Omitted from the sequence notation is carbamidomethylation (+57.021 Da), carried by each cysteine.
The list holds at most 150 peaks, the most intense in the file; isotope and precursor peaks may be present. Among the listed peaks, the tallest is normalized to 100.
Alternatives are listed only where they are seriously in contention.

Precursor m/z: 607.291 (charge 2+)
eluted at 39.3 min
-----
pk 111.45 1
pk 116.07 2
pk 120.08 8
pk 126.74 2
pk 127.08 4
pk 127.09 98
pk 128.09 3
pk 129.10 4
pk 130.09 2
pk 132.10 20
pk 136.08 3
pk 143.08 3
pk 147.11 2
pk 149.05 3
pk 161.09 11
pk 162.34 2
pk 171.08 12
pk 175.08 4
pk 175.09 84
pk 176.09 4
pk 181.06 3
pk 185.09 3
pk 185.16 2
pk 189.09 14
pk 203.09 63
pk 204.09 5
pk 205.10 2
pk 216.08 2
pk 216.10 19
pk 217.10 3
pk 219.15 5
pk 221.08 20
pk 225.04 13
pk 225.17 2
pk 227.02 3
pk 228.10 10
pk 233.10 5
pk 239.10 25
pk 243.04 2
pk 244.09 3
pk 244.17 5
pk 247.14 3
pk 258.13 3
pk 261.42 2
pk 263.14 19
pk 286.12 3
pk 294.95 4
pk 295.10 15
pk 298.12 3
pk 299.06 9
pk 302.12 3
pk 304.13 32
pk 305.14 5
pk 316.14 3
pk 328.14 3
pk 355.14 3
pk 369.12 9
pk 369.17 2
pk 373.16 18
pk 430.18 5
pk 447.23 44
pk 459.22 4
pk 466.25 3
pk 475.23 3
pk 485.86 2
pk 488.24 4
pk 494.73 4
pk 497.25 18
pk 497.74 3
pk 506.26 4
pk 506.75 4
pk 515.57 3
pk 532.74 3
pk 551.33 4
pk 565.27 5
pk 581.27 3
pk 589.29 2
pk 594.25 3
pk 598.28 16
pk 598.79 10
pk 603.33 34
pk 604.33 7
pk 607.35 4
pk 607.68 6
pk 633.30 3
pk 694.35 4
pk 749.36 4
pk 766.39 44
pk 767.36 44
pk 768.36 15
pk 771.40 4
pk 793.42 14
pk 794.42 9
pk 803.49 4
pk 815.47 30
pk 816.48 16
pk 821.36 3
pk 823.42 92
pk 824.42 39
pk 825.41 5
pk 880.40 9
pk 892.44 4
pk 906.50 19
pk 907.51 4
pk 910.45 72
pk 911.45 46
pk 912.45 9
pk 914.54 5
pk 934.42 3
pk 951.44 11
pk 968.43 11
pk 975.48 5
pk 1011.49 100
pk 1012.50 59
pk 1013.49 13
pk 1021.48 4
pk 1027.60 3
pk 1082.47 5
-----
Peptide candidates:
#1 AMTSGYRPSML - confident, 99%
Formula: C51H84N14O16S2 | Theoretical neutral mass: 1212.5631 Da | Matched intensity: 65% | Protein match: Terminal nucleotidyltransferase 4A (TENT4A, Q5XG87) | Residues: 468-478 | Taxon: Homo sapiens | Residues whose order the peaks leave open: A1-M2, P8-S9
Annotated peaks:
1011.49,y9
823.42,y7
175.09,a2
910.45,y8
203.09,b2
1012.50,y9+i
911.45,y8+i
767.36,b7
766.39,y6
447.23,y4
824.42,y7+i
603.33,y5
304.13,b3
132.10,y1
263.14,y2
373.16,b4-H2O
497.25,y9-H2O^2
598.28,parent-H2O^2
768.36,b7+i
189.09,internal TS
1013.49,y9+2i
171.08,internal TS-H2O
951.44,b9
161.09,internal TS-CO
598.79,parent-H2O^2+i
912.45,y8+2i
305.14,b3+i
233.10,internal MT
1082.47,b10
430.18,b5-H2O
204.09,b2+i
506.26,y9^2
892.44,y8-H2O
176.09,a2+i
185.09,internal PS
136.08,Imm-Y
286.12,b3-H2O
532.74,b10-H2O^2
298.12,internal PSM-H2O
316.14,internal PSM
205.10,internal MT-CO

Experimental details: The sample material stems from Homo sapiens. The fragmentation method was HCD.